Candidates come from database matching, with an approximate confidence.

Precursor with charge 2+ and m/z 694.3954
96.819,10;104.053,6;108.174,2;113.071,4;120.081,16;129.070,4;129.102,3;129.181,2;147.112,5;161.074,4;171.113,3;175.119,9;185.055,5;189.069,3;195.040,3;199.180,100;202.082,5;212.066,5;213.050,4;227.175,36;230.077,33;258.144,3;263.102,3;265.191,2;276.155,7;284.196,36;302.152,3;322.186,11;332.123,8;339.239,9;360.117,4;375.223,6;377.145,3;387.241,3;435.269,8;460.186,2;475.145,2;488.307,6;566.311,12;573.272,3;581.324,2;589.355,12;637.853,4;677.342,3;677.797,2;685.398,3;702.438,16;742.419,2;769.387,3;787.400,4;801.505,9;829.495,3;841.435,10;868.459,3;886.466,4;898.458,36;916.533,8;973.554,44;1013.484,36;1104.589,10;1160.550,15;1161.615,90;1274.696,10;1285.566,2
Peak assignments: y1 +K (147.112) | y2 +E (276.155) | y3 +V (375.223) | y4 +L (488.307) | y5 +T (589.355) | y6 +L (702.438) | y7 +V (801.505) | y8 +D (916.533) | y9 +G (973.554) | y10 +M (1104.589) | y11 +G (1161.615) | y12 +L (1274.696) | y12++ (637.853) | b2 +IL (227.175) | b3 +G (284.196) | y1-H2O (129.102) | y2-H2O (258.144) | a2 (199.180) | int(GM-CO) (161.074) | int(LG) (171.113) | int(GM) (189.069) | int(LGM) (302.152) | Imm-M (104.053)
ID: ILGMGDVLTLVEK 0.99
Mods: none | Elemental formula: C62H110N14O19S | Share of listed intensity explained: 59% | Cleavages seen: 12 of 12 | Observed mass: 1386.776 Da | Residues the ladder does not order: none

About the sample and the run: The sample: organism: Synechococcus; treatment: cyanophage infection. Digestion was done with trypsin. Instrument: Q Exactive (fragmentation by HCD).